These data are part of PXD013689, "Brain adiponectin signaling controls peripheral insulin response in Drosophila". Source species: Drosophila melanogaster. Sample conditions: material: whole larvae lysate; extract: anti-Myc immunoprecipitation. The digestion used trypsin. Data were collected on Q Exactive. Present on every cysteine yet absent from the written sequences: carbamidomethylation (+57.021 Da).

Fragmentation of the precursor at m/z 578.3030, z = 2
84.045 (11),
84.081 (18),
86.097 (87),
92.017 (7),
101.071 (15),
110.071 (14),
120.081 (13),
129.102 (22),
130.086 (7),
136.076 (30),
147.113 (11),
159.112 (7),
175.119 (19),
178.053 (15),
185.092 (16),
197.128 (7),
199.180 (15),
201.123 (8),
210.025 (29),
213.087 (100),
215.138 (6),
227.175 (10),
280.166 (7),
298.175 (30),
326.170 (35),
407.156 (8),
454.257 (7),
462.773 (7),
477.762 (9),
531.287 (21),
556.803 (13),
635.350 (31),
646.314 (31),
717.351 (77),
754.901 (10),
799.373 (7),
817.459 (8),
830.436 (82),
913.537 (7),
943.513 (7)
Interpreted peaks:
mz,ion
84.045,Imm-E-18
86.097,Imm-L/I
175.119,y1
185.092,a2
199.180,IL-28 internal
213.087,b2
227.175,IL internal
298.175,a3
326.170,b3
531.287,y4
646.314,y5
717.351,y6
830.436,y7
943.513,y8
Possible identities:
1. (+26.02)-EGILADENLR | probable
Modifications: an acetaldehyde adduct on the N-terminus; Calculated monoisotopic mass: 1154.5932 Da; Share of listed intensity explained: 63%; Bond coverage: 6 of 9; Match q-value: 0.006; Taxon: Drosophila melanogaster; Order not shown by the fragments: E1-G2, E7-L9